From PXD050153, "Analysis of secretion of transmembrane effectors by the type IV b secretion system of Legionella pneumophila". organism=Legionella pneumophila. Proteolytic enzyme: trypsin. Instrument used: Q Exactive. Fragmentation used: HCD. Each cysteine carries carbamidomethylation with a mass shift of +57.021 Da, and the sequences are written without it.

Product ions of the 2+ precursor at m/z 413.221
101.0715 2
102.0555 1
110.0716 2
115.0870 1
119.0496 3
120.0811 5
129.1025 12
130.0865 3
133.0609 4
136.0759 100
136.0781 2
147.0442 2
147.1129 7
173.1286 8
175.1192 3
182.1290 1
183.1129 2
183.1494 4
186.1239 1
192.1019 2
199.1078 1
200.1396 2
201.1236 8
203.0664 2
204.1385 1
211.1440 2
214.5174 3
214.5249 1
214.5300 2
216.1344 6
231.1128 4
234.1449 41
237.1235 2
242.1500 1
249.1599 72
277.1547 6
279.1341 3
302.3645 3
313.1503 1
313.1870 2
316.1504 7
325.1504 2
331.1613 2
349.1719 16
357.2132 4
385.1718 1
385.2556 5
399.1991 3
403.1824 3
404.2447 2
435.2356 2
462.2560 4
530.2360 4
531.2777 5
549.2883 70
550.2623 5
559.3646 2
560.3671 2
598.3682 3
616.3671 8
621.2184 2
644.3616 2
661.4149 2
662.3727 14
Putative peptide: YISLDSK 99%
Modifications: none | Matched intensity: 79% | Measured neutral mass: 824.427 Da
Matched peaks: {"imm. Y": 136.08, "a2": 249.16, "y5": 549.29, "y2": 234.14, "y3": 349.17, "y6": 662.37, "y1-H2O": 129.10, "IS-CO internal": 173.13, "IS internal": 201.12, "y1": 147.11, "SLD internal": 316.15, "y2-H2O": 216.13, "b2": 277.15, "y5-H2O": 531.28, "y4": 462.26, "SLDS internal": 403.18, "y1-NH3": 130.09, "IS-H2O internal": 183.11, "y3-H2O": 331.16, "DS internal": 203.07, "y6-H2O": 644.36}